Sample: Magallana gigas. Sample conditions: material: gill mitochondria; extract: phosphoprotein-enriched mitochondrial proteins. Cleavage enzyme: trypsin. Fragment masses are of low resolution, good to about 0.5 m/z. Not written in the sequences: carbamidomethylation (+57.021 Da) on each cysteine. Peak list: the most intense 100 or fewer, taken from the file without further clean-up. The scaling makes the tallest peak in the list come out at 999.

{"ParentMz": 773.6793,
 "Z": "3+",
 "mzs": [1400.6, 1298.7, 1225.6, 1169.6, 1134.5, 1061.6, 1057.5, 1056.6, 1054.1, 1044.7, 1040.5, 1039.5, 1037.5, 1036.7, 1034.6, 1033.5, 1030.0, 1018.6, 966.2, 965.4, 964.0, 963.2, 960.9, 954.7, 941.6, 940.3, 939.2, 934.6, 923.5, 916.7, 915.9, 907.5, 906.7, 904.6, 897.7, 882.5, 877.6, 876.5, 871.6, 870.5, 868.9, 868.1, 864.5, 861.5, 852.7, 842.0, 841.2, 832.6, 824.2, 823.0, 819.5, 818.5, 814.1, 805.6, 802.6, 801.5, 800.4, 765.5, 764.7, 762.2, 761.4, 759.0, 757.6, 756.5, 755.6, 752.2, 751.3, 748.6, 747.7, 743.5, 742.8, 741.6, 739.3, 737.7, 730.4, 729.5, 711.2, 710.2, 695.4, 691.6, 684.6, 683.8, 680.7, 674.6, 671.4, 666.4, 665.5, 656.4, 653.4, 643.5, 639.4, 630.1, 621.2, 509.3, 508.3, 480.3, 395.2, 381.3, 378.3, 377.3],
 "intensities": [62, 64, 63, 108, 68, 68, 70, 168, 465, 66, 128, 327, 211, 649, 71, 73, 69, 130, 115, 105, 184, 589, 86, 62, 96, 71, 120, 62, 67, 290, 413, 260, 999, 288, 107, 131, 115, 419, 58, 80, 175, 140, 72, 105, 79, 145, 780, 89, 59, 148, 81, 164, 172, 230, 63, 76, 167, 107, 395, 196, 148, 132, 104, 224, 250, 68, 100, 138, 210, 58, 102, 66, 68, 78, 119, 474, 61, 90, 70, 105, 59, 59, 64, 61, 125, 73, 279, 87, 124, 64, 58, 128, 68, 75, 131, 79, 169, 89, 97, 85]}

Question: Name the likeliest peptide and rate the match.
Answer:
#1 CSFLMADGATMTYDVFQPHK (99%)

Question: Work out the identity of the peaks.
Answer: 906.7 is y16++ | 841.2 is y15++ | 1036.7 is y18++ | 963.2 is y17++ | 755.6 is y6 | 805.6 is y14++ | 395.2 is b3 | 508.3 is b4 | 882.5 is b8 | 1018.6 is b18++ | 691.6 is y18+++ | 381.3 is y3 | 656.4 is y5 | 377.3 is b3-H2O | 870.5 is y7 | 1033.5 is y8 | 1134.5 is y9

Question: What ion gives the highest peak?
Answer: Peak m/z 906.7 -> y16++: the last 16 residues (MADGATMTYDVFQPHK), charge 2+.

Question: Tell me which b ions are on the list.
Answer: b3, b4, b8 and b18.

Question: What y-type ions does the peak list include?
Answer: y3, y5, y6, y7, y8, y9, y14, y15, y16, y17 and y18.